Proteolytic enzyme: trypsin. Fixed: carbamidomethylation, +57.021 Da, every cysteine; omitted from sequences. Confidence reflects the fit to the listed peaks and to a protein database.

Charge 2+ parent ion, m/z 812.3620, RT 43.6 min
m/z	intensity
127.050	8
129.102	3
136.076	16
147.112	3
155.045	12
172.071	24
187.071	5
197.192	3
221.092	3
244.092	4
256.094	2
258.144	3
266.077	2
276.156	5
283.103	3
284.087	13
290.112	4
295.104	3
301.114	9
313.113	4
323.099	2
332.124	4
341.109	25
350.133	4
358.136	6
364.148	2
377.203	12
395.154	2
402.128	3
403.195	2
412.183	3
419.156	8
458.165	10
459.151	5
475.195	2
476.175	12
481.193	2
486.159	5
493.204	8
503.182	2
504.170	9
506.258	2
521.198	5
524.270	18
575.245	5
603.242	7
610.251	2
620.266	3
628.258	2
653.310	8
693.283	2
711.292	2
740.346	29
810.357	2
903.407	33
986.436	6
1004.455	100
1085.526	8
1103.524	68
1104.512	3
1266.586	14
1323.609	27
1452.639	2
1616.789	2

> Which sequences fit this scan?
GNEGYVTYSEFTEK
Posterior probability: 99%
Lower-ranked matches: none close

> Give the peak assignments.
147.112 = y1, 276.156 = y2, 377.203 = y3, 524.270 = y4, 653.310 = y5, 740.346 = y6, 903.407 = y7, 1004.455 = y8, 1103.524 = y9, 1266.586 = y10, 1323.609 = y11, 1452.639 = y12, 172.071 = b2, 301.114 = b3, 358.136 = b4, 521.198 = b5, 620.266 = b6, 129.102 = y1-H2O, 258.144 = y2-H2O, 506.258 = y4-H2O, 986.436 = y8-H2O, 155.045 = b2-NH3, 283.103 = b3-H2O, 284.087 = b3-NH3, 341.109 = b4-NH3, 503.182 = b5-H2O, 504.170 = b5-NH3, 603.242 = b6-NH3, 493.204 = a5, 187.071 = int(EG), 221.092 = int(GY), 244.092 = int(NE), 332.124 = int(EGY-H2O), 350.133 = int(EGY), 364.148 = int(SEF), 481.193 = int(TYSE), 136.076 = imm Y

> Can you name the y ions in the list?
y1, y2, y3, y4, y5, y6, y7, y8, y9, y10, y11 and y12.

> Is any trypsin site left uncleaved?
Zero.

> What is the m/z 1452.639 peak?
For m/z 1452.639, the assignment is y12: the last 12 residues (EGYVTYSEFTEK), charge 1+.

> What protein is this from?
Gfd2/YDR514C-like C-terminal domain-containing protein (SMACR_00163, A0A8S8ZIT2), residues 464 to 477.